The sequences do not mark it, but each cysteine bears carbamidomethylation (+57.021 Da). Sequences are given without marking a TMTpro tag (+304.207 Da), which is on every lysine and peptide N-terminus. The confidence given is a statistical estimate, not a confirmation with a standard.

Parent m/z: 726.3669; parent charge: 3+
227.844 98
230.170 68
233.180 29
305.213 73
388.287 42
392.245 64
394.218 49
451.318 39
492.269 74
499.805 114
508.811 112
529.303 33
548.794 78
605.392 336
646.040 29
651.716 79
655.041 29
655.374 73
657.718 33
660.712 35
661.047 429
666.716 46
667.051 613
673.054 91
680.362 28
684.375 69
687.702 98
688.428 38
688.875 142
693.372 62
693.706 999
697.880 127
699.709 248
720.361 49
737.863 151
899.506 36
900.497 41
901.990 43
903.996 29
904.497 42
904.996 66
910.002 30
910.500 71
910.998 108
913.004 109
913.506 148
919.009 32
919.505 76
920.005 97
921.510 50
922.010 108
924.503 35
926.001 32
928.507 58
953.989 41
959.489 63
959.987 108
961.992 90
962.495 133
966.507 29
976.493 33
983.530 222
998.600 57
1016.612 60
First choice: SHSAGRT[Phospho]PGRT[Phospho]PGK [probable]
Molecular formula: C73[13C]14H149N25[15N]4O31P2
Calculated monoisotopic mass: 2176.0801 Da
Precursor error: -0.5 ppm
Share of listed intensity explained: 36%
Cleavages seen: 6 of 13
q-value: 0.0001
Peak labels:
227.844 98 ?
230.170 68 ?
233.180 29 ?
305.213 73 intact tag
388.287 42 ?
392.245 64 b1
394.218 49 ?
451.318 39 y1
492.269 74 b7-H3PO4^2
499.805 114 y7-H3PO4^2
508.811 112 ?
529.303 33 b2
548.794 78 y7^2
605.392 336 y3
646.040 29 ?
651.716 79 ?
655.041 29 ?
655.374 73 ?
657.718 33 ?
660.712 35 ?
661.047 429 ?
666.716 46 ?
667.051 613 ?
673.054 91 ?
680.362 28 ?
684.375 69 ?
687.702 98 ?
688.428 38 y4-H3PO4
688.875 142 ?
693.372 62 ?
693.706 999 parent-H3PO4^3
697.880 127 ?
699.709 248 ?
720.361 49 parent-H2O^3
737.863 151 b11-H3PO4^2
899.506 36 ?
900.497 41 b6
901.990 43 ?
903.996 29 ?
904.497 42 ?
904.996 66 ?
910.002 30 ?
910.500 71 ?
910.998 108 ?
913.004 109 ?
913.506 148 ?
919.009 32 ?
919.505 76 ?
920.005 97 ?
921.510 50 ?
922.010 108 ?
924.503 35 y5-H2O
926.001 32 ?
928.507 58 ?
953.989 41 ?
959.489 63 ?
959.987 108 ?
961.992 90 ?
962.495 133 ?
966.507 29 ?
976.493 33 ?
983.530 222 b7-H3PO4
998.600 57 y7-H3PO4
1016.612 60 ?

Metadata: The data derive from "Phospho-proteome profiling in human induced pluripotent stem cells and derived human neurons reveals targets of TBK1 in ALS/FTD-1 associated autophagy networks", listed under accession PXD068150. Material from Homo sapiens was analysed. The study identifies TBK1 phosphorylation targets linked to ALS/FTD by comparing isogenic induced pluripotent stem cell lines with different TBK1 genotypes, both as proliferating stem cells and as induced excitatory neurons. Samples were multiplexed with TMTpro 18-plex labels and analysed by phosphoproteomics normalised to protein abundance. Experimental condition: method: TMTpro 18-plex, Orbitrap HCD MS2. Protease used: trypsin. How were the ions fragmented? By HCD.